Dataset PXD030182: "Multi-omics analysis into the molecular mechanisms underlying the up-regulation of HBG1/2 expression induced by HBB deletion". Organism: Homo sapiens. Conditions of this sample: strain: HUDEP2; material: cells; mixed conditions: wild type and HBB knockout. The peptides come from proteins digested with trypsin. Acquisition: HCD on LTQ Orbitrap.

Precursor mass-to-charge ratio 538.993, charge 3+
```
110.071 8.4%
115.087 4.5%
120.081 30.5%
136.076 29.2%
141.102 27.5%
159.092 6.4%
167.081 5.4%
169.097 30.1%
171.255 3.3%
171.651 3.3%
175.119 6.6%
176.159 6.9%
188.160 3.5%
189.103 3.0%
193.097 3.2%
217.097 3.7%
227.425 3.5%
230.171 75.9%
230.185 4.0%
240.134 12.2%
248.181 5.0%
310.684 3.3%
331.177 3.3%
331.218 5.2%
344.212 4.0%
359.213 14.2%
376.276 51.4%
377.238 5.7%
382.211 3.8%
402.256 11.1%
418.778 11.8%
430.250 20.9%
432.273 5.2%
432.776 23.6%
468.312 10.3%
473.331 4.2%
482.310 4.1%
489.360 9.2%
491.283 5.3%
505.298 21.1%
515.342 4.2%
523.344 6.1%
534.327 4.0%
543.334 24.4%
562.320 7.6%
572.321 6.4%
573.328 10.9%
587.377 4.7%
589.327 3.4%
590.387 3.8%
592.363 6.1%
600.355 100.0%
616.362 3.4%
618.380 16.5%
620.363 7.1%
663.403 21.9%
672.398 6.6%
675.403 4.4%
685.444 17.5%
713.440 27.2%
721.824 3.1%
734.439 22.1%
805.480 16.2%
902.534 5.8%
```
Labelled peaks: 120.08 is immonium F; 141.10 is int(PA-28); 169.10 is int(PA); 189.10 is int(S(-h2o)F-28); 217.10 is int(S(-h2o)F); 230.17 is intact tag; 240.13 is int(PAA); 331.22 is a_1; 359.21 is b_1; 376.28 is y_1; 402.26 is a_2; 430.25 is b_2; 515.34 is a_3; 523.34 is y_2; 543.33 is b_3; 592.36 is y_3; 600.36 is b_4; 663.40 is y_4; 685.44 is a_5; 713.44 is b_5; 734.44 is y_5; 805.48 is y_6; 902.53 is y_7
Peptide matches:
* (tmt)-EALGIPAAAS(-h2o)FK(tmt) [good, 90%]
Modifications: a TMT 6/10/11-plex tag on the N-terminus, dehydration on S10 and a TMT 6/10/11-plex tag on K12 | Calculated mass: 1613.9547 Da | Cleavages seen: 11 of 11 | Species: Homo sapiens